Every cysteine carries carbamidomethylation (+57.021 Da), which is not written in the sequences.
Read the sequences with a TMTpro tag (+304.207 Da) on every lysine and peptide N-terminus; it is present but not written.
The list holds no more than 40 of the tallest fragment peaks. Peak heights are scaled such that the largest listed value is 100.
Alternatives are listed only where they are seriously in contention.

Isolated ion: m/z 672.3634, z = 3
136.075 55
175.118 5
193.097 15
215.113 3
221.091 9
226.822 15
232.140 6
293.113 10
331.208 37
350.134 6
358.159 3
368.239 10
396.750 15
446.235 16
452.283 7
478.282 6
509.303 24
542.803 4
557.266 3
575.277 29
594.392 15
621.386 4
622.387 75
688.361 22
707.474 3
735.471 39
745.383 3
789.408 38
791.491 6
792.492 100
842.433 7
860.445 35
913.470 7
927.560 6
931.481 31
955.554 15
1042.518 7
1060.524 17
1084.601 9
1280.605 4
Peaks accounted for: imm Y = 136.075, y1 = 175.118, internal GY-CO = 193.097, y2-NH3 = 215.113, internal GY = 221.091, y2 = 232.140, internal YE = 293.113, y3 = 331.208, internal GYE = 350.134, internal LED = 358.159, y4 = 446.235, b1 = 452.283, b2 = 509.303, y5-H2O = 557.266, y5 = 575.277, a3 = 594.392, b3 = 622.387, y6 = 688.361, a4 = 707.474, b4 = 735.471, y14-NH3++ = 745.383, y7 = 789.408, b5 = 792.492, y8-H2O = 842.433, y8 = 860.445, y9-H2O = 913.470, a6 = 927.560, y9 = 931.481, b6 = 955.554, y10-H2O = 1042.518, y10 = 1060.524, b7 = 1084.601, y12 = 1280.605
First choice: FGLLGYEAATLEDVGR, probability 0.99
Mods: only the fixed ones
Chemical formula: C85[13C]7H144N20[15N]2O28
Theoretical neutral mass: 2014.0696 Da
Share of listed intensity explained: 92%
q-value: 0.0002
Observed mass: 2014.068 Da
Residues whose order the peaks leave open: none

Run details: The protein sample was treated with trypsin for digestion. Source instrument: Orbitrap Fusion Lumos.